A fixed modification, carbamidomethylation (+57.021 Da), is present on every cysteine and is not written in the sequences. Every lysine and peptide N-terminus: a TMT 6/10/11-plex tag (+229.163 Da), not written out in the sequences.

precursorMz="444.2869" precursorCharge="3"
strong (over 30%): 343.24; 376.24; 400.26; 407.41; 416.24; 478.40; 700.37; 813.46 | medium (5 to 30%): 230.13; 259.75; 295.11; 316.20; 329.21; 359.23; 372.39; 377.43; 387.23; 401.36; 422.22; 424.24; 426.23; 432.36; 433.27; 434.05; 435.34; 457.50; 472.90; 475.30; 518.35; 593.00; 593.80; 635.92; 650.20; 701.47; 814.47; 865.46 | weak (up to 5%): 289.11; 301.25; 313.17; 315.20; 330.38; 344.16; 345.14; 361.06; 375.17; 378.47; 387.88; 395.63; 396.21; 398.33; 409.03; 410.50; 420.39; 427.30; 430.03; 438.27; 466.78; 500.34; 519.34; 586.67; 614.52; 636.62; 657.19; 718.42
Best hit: LEDLLAAK (98%)
PTMs: only the fixed ones | Chemical formula: C55[13C]8H109N11[15N]2O17 | Intensity explained: 50% | Bonds covered: 4 of 7 | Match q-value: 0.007 | Species: Escherichia coli
Fragment annotation:
259.75 → y3^2+
315.20 → a1
316.20 → y4^2+
343.24 → b1
359.23 → y1-NH3
376.24 → y1
377.43 → y1 M+1
407.41 → b5^2+
478.40 → b7^2+
500.34 → y3-H2O
518.35 → y3
519.34 → y3 M+1
700.37 → b4
701.47 → b4 M+1
813.46 → b5
814.47 → b5 M+1

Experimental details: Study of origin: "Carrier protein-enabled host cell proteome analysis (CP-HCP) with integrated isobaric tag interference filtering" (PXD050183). The sample is from Escherichia coli. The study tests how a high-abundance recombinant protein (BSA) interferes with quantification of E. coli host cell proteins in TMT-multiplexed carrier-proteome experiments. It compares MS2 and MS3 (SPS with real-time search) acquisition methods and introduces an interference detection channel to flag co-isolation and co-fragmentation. Recorded for this sample: strain: DH5-alpha; material: cell lysate digest; medium: LB broth. Protease used: trypsin. Mass spectrometer: Orbitrap Fusion. Fragmentation method: CID. Fragment masses are of low resolution, good to about 0.5 m/z.